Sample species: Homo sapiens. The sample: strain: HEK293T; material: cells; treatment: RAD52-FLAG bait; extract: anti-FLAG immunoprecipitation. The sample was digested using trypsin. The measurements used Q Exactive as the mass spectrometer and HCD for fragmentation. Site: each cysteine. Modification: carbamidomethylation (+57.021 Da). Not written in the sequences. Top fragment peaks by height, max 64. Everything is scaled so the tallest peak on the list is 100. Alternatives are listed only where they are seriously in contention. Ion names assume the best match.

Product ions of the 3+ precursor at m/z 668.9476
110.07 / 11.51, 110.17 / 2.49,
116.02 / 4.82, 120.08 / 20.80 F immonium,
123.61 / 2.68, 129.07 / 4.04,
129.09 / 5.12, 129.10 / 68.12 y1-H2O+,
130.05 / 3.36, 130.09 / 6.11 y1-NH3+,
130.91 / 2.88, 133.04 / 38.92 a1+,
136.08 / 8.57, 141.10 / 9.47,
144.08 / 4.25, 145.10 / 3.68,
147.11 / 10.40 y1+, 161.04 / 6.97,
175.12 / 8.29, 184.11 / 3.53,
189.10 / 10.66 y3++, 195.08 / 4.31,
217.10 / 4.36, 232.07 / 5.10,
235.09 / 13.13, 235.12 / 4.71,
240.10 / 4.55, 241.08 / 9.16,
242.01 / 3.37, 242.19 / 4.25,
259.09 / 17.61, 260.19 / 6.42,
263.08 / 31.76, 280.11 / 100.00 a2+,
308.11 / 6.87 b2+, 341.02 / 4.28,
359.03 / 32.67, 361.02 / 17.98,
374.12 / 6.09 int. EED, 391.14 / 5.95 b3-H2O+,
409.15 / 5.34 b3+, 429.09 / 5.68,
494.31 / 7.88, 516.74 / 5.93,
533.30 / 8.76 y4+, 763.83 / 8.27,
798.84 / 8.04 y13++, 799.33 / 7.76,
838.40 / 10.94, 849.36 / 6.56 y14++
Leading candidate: CFTACESEEDKDRTEK
Estimated probability: 90%
Molecular formula: C79H125N23O34S2
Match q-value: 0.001
Source protein: Leukocyte receptor cluster member 8 (LENG8, Q96PV6)
Species: Homo sapiens
Observed mass: 2003.821 Da
Order not shown by the fragments: C1-F2, A4-D12, T14-E15